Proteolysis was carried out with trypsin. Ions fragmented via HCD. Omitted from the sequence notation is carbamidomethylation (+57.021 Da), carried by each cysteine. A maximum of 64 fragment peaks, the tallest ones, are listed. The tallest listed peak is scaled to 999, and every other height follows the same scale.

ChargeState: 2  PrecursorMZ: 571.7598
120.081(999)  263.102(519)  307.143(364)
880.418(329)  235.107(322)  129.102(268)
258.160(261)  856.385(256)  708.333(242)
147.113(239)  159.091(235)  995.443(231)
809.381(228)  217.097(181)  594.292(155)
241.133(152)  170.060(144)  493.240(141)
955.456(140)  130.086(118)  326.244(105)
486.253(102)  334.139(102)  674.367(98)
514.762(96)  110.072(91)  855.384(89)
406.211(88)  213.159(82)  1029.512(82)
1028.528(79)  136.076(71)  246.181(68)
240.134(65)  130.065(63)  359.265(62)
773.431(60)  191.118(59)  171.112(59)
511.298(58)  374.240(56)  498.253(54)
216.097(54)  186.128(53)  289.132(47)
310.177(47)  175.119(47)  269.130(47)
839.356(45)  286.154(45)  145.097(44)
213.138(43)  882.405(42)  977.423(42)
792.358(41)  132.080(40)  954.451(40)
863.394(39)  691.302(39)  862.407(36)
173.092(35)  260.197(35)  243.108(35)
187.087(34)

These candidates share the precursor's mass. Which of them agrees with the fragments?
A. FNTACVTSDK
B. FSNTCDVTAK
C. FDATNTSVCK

FDATNTSVCK, labeled C.

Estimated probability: 99%
Labelled peaks: imm. F (120.081); y1-H2O (129.102); y1-NH3 (130.086); int AT-CO (145.097); y1 (147.113); int AT (173.092); int TN (216.097); a2 (235.107); b2 (263.102); y2-H2O (289.132); y2 (307.143); b3 (334.139); y3 (406.211); y4 (493.240); y5 (594.292); y6-NH3 (691.302); y6 (708.333); y7-NH3 (792.358); y7 (809.381); y8-H2O (862.407); y8-NH3 (863.394); y8 (880.418); y9 (995.443)